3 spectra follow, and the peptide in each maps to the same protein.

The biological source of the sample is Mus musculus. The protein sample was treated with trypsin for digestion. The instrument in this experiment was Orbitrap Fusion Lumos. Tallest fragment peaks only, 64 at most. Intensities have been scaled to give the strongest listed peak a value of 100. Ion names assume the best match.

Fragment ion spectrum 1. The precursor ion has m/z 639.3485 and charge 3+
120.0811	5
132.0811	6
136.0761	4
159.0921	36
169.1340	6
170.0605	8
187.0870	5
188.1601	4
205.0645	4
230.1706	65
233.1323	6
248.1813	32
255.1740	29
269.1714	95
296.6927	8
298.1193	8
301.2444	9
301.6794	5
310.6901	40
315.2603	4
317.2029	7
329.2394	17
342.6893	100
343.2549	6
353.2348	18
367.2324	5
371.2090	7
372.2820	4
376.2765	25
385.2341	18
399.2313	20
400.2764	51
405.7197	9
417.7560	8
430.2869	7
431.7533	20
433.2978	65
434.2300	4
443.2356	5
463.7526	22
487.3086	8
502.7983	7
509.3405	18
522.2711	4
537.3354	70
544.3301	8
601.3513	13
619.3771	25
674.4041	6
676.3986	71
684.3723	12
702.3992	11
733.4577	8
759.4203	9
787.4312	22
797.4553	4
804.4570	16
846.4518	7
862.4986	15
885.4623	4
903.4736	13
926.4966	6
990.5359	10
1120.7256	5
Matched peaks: y1 376.2765, y2 433.2978, y3 619.3771, y4 676.3986, y5 804.4570, y6 990.5359, b1 329.2394, b2 400.2764, b3 537.3354, b3(2+) 269.1714, b4 684.3723, b4(2+) 342.6893, b5 797.4553, b5(2+) 399.2313, b6 926.4966, b6(2+) 463.7526, y3-17(2+) 301.6794, y5-17 787.4312, b5-64 733.4577, b6-64 862.4986, a1 301.2444, a2 372.2820, a3 509.3405, immonium W 159.0921, intact tag 230.1706
ID: [TMT6plex]-VAHM[Oxidation]IEWQGWGK[TMT6plex] (99%)

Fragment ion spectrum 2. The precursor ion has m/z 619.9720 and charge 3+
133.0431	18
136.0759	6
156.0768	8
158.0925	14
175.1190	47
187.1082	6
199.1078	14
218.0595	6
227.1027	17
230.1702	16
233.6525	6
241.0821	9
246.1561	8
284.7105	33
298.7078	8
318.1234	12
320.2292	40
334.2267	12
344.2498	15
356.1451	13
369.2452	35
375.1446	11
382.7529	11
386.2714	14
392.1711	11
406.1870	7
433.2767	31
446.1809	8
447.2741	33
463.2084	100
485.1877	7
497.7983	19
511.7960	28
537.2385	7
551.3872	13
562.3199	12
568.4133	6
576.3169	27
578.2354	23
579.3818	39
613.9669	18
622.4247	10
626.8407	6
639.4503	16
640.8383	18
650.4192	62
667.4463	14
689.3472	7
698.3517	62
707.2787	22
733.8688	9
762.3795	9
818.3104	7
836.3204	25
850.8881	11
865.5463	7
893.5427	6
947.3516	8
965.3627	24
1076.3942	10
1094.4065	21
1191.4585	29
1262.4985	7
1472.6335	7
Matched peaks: y1 175.1190, y3 392.1711, y4 463.2084, y5 578.2354, y6 707.2787, y7 836.3204, y8 965.3627, y9 1094.4065, y10 1191.4585, y11 1262.4985, y13 1472.6335, b1 386.2714, b3(2+) 298.7078, b4 667.4463, b4(2+) 334.2267, b5(2+) 382.7529, b6 893.5427, b6(2+) 447.2741, b7(2+) 511.7960, b8(2+) 576.3169, b9(2+) 640.8383, b10(2+) 698.3517, b11(2+) 733.8688, b12(2+) 762.3795, y1-17 158.0925, y2-17 318.1234, y3-17 375.1446, y4-17 446.1809, y7-18 818.3104, y8-18 947.3516, y9-18 1076.3942, b2-17(2+) 233.6525, b3-17 579.3818, b4-17 650.4192, b10-18(2+) 689.3472, a3 568.4133, a4 639.4503, a6 865.5463, precursor-18(3+) 613.9669, int(PE-28) 199.1078, int(GC[Carbamidomethyl]) 218.0595, int(PE) 227.1027, int(PEE) 356.1451, int(PEEE) 485.1877, immonium C(cam) 133.0431, intact tag 230.1702
ID: [TMT6plex]-RPLAPEEEEDAGC[Carbamidomethyl]R (99%)

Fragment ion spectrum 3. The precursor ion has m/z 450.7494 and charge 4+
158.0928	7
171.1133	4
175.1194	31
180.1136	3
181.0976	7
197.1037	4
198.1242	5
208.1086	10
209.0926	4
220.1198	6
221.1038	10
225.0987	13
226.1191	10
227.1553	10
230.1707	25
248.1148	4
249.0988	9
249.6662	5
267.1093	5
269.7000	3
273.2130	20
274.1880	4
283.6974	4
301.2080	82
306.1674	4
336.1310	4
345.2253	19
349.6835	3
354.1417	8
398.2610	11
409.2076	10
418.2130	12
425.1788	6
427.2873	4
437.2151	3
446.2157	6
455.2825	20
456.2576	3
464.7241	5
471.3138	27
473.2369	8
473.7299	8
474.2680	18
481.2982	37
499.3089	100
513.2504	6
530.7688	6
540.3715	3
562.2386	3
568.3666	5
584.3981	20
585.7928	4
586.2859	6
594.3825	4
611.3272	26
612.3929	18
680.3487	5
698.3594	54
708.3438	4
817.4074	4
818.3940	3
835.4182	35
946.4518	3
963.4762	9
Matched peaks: y1 175.1194, y2 274.1880, y3 345.2253, y4 474.2680, y5 611.3272, y5(2+) 306.1674, y6 698.3594, y6(2+) 349.6835, y7 835.4182, y7(2+) 418.2130, y8 963.4762, y9(2+) 530.7688, b1 301.2080, b2 398.2610, b3 499.3089, b4 612.3929, y1-17 158.0928, y4-18 456.2576, y6-18 680.3487, y7-18 817.4074, y7-17 818.3940, y7-18(2+) 409.2076, y8-17 946.4518, y8-18(2+) 473.2369, y8-17(2+) 473.7299, y10-18(2+) 585.7928, y10-17(2+) 586.2859, b3-18 481.2982, b4-18 594.3825, a1 273.2130, a3 471.3138, a4 584.3981, int(AV) 171.1133, int(HS-28) 197.1037, int(QP-28) 198.1242, int(HS) 225.0987, int(QP) 226.1191, int(HE-18) 249.0988, int(HE) 267.1093, int(SHE-18) 336.1310, int(SHE) 354.1417, int(SHEA) 425.1788, int(HEAV) 437.2151, intact tag 230.1707
ID: [TMT6plex]-APTIQPQHSHEAVR (99%)

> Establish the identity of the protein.
Protein FAM131B (Fam131b, Q3TY60).

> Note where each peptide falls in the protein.
VAHMIEWQGWGK (82-93), APTIQPQHSHEAVR (94-107), RPLAPEEEEDAGCR (278-291).

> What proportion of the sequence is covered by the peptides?
Coverage: 40 of 332 residues, 12%.